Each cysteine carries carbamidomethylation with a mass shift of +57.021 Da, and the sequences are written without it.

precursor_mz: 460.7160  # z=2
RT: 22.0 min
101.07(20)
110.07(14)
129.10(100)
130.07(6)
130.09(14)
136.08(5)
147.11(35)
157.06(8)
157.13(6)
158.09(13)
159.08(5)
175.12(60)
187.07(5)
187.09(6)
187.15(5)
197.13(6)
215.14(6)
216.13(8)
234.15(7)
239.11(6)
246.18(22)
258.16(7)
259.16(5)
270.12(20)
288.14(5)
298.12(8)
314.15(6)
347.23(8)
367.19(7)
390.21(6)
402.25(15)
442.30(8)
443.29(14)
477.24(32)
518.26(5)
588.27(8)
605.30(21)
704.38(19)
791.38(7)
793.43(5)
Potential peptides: {"EWQSSQR": "firm"}
Modifications: none
Molecular formula: C38H57N13O14
Precursor error: +2.9 ppm
Matched intensity: 32%
Cleavages seen: 5 of 6
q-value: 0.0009
Protein match: Early endosome antigen 1 (EEA1, Q15075)
Neutral mass: 919.417 Da
Marked peaks: [(101.07, "Q immonium"), (158.09, "y1-NH3"), (175.12, "y1"), (288.14, "a2"), (298.12, "b2-H2O"), (390.21, "y3"), (477.24, "y4"), (588.27, "y5-NH3"), (605.30, "y5"), (791.38, "y6")]

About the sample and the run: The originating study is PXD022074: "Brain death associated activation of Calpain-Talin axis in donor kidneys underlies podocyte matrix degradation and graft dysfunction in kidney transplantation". Source organism: Homo sapiens. Sample details: run type: fraction series; material: kidney cortex biopsy, pooled; fraction: gel slice 05. Protein digestion was performed with trypsin. The mass spectrometer used for acquisition was Q Exactive HF.